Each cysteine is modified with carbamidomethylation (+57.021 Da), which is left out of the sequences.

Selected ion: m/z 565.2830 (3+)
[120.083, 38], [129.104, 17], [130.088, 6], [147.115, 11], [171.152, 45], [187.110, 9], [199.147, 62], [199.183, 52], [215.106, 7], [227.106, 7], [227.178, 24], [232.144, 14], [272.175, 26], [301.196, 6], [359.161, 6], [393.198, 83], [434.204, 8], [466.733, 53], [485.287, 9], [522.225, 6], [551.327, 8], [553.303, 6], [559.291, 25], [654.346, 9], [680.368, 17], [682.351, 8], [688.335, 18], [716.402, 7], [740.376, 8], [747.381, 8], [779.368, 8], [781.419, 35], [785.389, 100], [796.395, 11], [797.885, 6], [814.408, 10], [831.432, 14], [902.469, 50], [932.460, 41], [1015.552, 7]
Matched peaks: 232.144 y2; 187.110 a2; 654.346 y13++; 740.376 y15++; 747.381 y7; 434.204 y4; 215.106 b2; 797.885 y16++
What it could be:
1) VDGDGPVGHIVVDSN[Deamidated]GR | 60%
Measured neutral mass: 1692.827 Da

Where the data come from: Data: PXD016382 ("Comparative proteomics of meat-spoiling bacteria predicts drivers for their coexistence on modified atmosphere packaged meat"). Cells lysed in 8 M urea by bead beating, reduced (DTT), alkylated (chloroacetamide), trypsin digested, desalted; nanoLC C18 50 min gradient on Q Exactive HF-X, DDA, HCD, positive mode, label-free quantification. enzyme=trypsin. How were the spectra acquired? On Q Exactive HF-X, using HCD.